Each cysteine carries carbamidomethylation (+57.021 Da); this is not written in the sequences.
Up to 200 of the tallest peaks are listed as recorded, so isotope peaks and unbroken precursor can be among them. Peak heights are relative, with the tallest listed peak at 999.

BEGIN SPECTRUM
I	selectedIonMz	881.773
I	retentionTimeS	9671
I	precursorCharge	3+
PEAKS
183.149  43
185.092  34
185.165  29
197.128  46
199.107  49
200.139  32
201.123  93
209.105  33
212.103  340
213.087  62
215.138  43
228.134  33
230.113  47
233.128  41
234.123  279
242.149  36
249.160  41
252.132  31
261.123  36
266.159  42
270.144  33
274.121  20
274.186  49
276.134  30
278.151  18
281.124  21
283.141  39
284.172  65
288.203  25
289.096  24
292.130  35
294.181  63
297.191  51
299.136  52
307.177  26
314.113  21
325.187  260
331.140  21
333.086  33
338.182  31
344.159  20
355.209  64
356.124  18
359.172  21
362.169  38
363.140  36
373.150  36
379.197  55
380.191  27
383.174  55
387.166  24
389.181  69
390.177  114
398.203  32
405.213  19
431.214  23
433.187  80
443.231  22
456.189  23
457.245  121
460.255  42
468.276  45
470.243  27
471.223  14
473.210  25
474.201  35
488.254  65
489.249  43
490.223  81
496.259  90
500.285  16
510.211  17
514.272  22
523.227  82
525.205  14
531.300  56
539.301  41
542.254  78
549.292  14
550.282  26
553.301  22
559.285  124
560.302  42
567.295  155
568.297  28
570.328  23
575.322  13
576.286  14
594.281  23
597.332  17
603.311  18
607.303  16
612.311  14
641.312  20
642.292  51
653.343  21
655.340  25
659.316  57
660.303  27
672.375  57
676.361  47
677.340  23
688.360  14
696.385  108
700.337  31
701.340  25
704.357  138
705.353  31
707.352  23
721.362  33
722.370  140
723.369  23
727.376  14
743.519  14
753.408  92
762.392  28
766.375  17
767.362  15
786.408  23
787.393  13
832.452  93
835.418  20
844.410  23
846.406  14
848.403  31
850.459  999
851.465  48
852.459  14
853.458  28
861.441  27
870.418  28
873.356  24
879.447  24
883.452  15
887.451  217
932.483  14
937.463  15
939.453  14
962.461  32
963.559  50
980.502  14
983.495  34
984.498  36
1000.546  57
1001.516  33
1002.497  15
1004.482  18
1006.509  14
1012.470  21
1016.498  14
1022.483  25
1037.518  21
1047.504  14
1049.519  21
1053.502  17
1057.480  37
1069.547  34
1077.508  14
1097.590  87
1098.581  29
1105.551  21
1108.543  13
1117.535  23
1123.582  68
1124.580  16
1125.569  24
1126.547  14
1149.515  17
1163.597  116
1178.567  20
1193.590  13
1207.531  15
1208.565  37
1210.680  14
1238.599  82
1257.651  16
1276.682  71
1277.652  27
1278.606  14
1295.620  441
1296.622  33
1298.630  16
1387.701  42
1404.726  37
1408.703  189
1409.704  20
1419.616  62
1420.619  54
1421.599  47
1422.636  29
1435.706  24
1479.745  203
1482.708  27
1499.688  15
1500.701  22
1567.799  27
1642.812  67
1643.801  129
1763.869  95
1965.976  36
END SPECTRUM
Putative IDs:
  NFQTSVPNIYAIGDCIPGPMLAHK - 99%
Modifications: only the fixed ones | Cleavages seen: 12 of 23 | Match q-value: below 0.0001 | From protein: Dihydrolipoyl dehydrogenase (G4VCN8) | Species: Schistosoma mansoni | Precursor neutral mass: 2642.297 Da | Stretches of unproven order: N1-Q3, T4-I9, C15-I16, P19-L21, H23-K24
What each peak is:
- 234.123: a2
- 242.149: int AIG
- 252.132: int PGP
- 266.159: y2-H2O
- 284.172: y2
- 325.187: int PNI
- 333.086: int GDC
- 338.182: y3-NH3
- 355.209: y3
- 373.150: b3-NH3
- 383.174: int PGPM
- 390.177: b3
- 398.203: int SVPN
- 405.213: int YAIG
- 473.210: b4-H2O
- 474.201: b4-NH3
- 488.254: int PNIY
- 496.259: int PGPML
- 550.282: int PMLAH
- 559.285: int PNIYA
- 567.295: int PGPMLA
- 568.297: int PGPMLA 13C
- 659.316: b6-H2O
- 660.303: b6-NH3
- 672.375: int PNIYAI
- 696.385: y6
- 753.408: y7
- 850.459: y8
- 851.465: y8 13C
- 870.418: b8-H2O
- 983.495: b9-H2O
- 984.498: b9-H2O 13C
- 1001.516: b9
- 1123.582: y10
- 1124.580: y10 13C
- 1238.599: y11
- 1278.606: y12-NH3
- 1295.620: y12
- 1296.622: y12 13C
- 1387.701: b13-H2O
- 1408.703: y13
- 1409.704: y13 13C
- 1479.745: y14
- 1642.812: y15
- 1643.801: y15 13C

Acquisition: Origin (species): Schistosoma mansoni. Conditions of this sample: material: male head; time: adult, 45 days after mouse infection; sex: male. The proteins were cleaved with trypsin.